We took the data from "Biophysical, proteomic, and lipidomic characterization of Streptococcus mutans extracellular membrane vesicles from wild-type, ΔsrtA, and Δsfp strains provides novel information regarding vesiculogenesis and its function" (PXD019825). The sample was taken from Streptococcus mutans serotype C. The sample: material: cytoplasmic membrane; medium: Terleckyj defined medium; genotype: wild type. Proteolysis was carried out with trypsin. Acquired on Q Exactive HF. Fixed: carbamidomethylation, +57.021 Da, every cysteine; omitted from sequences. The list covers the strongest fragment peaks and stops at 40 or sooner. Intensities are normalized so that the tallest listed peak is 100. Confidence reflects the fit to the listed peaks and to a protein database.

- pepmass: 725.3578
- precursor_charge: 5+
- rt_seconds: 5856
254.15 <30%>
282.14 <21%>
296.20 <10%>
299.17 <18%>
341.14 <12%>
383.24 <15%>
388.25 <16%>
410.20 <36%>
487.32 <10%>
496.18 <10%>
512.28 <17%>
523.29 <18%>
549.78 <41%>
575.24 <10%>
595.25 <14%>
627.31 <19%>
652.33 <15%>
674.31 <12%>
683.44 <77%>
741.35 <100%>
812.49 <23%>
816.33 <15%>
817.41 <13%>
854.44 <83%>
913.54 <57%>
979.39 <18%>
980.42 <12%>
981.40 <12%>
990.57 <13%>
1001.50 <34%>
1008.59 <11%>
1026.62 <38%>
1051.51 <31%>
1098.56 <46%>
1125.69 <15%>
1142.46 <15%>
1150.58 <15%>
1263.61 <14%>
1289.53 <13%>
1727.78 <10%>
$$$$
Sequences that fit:
* EGIQLEKPIVEFYYKNDDLDDPFINDEHVK (prob. 0.60)
* other (prob. 0.40)
Measured neutral mass: 3621.753 Da
Identified fragments: b3-H2O at 282.14, int. GIQ at 299.17, y3 at 383.24, b4-H2O at 410.20, int. NDEH at 496.18, y4 at 512.28, b5-H2O at 523.29, y9 2+ at 549.78, y5 at 627.31, b6-H2O at 652.33, y6 at 741.35, y7 at 854.44, b9-H2O at 990.57, y8 at 1001.50, y9 at 1098.56
Looks chimeric with: IVYTPNEYAVLTEPVVLQK, 3+, precursor 726.07. Ions: y3 at 388.25, y4 at 487.32, y6 at 683.44, y7 at 812.49, b7 at 817.41, y8 at 913.54, y9 at 1026.62, b9 at 1051.51, y10 at 1125.69, b10 at 1150.58